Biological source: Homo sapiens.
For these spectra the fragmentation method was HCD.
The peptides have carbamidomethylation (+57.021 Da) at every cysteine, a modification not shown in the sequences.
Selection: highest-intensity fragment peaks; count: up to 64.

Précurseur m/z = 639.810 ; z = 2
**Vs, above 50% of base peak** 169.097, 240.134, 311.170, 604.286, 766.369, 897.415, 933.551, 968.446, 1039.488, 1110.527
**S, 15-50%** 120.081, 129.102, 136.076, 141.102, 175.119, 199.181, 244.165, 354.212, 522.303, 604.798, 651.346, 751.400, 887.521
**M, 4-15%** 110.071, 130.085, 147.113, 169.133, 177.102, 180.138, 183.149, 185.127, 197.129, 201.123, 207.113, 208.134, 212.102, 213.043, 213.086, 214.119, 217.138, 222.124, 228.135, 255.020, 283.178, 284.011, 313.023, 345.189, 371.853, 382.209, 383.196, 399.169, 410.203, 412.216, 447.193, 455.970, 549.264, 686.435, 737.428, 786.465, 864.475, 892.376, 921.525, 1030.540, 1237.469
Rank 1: APAAAMDEVTFR
Confidence: high, 99%
Modified residues: none
Chemical formula: C55H87N15O18S
Intensity explained: 61%
Backbone bonds with an ion: 9 of 11
Organism: Homo sapiens
Fragment ions: 175.12: y1, 522.30: y4, 651.35: y5, 766.37: y6, 897.42: y7, 968.45: y8, 1039.49: y9, 1110.53: y10, 604.29: y11++, 169.10: b2, 240.13: b3, 311.17: b4, 382.21: b5, 222.12: b3-H2O, 141.10: a2, 283.18: a4, 354.21: a5, 201.12: int VT, 214.12: int AAA, 120.08: Imm-F